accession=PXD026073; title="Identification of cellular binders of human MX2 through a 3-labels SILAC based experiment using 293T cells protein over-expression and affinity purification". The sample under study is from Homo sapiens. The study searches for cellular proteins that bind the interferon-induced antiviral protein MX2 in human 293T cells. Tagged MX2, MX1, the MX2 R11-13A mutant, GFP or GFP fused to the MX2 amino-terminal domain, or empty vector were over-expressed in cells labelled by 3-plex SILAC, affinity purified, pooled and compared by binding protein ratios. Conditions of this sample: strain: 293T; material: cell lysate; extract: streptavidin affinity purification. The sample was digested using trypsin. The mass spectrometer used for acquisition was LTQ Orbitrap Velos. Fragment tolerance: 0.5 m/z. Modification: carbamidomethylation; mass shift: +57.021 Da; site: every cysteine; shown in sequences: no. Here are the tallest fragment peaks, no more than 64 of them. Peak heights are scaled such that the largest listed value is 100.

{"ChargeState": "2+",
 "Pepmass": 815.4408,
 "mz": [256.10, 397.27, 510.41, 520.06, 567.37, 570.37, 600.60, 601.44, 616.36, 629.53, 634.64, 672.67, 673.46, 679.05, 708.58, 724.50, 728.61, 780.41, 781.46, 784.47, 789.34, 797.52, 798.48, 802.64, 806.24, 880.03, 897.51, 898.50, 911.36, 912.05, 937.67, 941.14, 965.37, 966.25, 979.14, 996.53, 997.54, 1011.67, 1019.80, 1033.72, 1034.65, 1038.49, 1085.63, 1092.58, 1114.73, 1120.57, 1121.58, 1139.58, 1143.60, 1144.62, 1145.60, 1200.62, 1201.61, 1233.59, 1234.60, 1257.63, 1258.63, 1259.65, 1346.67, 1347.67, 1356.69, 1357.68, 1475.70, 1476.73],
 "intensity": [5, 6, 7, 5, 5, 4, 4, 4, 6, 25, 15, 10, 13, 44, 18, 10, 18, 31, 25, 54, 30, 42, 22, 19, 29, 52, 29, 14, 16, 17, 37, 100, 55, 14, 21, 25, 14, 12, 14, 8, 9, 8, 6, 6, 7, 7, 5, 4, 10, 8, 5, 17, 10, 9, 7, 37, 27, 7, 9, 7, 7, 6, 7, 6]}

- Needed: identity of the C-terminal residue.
  Lysine, written K.

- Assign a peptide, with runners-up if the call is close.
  {"SSVVGGFVSHYLLEK[+8.0142]": 0.99}

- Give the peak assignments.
  - y12(2+), 679.05
- y11, 1257.63
- y7, 897.51
- parent-18(2+), 806.24
- y11 iso1, 1258.63
- y11(2+), 629.53
- y8, 996.53
- y13(2+), 728.61
- y10, 1200.62
- y8 iso1, 997.54
- y7 iso1, 898.50
- y5, 673.46
- y10 iso1, 1201.61
- y9, 1143.60
- b13, 1346.67
- b12, 1233.59
- y9 iso1, 1144.62
- y12, 1356.69
- b12 iso1, 1234.60
- b13 iso1, 1347.67
- y4, 510.41
- b14, 1475.70
- b11, 1120.57
- b14 iso1, 1476.73
- b7-18, 616.36
- a11, 1092.58
- y12 iso1, 1357.68
- y3, 397.27
- b11 iso1, 1121.58
- b3-18, 256.10

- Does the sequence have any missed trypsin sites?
  None present.

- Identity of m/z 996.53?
  The peak at m/z 996.53 belongs to y8, i.e. the last 8 residues (VSHYLLEK), charge 1+.

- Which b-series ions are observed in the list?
  b11, b12, b13 and b14.